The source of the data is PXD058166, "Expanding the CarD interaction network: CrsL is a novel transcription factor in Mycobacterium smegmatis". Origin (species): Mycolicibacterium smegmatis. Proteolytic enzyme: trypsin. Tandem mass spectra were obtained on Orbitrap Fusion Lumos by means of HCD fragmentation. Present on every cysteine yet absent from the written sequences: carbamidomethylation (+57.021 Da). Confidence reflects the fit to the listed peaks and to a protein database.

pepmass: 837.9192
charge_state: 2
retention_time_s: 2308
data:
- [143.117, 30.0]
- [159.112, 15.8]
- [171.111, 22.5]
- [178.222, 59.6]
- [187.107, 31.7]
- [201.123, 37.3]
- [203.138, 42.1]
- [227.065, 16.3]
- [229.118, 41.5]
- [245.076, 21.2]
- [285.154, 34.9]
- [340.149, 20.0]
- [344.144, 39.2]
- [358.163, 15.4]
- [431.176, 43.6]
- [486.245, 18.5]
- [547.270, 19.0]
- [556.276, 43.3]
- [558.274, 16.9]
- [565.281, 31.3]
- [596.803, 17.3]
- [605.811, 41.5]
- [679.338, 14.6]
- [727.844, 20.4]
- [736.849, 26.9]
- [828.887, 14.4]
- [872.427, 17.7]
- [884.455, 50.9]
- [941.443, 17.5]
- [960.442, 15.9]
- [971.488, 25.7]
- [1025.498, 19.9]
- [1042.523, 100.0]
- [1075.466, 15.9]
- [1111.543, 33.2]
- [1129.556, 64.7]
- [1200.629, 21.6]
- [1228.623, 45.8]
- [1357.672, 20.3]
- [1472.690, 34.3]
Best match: GINLSRNESASVEDLA (prob. 0.99)
Elemental formula: C68H115N21O28; Theoretical neutral mass: 1673.8220 Da; Mass error: +1.1 ppm; Cleavages seen: 9 of 15; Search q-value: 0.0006; Cleavage: one end was not made by the enzyme; Residues whose order the peaks leave open: G1-I2, L4-E8, L15-A16
Identified fragments: 143.117 -> a2; 159.112 -> internal-SV-CO; 171.111 -> b2; 187.107 -> internal-SV; 201.123 -> internal-LS; 203.138 -> y2; 227.065 -> internal-ED-H2O; 229.118 -> internal-VE; 245.076 -> internal-ED; 285.154 -> b3; 344.144 -> internal-VED; 431.176 -> internal-SVED; 486.245 -> b9++; 556.276 -> b11-H2O++; 565.281 -> b11++; 605.811 -> b12-H2O++; 679.338 -> b13++; 727.844 -> b14-H2O++; 736.849 -> b14++; 884.455 -> b8; 971.488 -> b9; 1025.498 -> b10-NH3; 1042.523 -> b10; 1111.543 -> b11-H2O; 1129.556 -> b11; 1200.629 -> a12; 1228.623 -> b12; 1357.672 -> b13; 1472.690 -> b14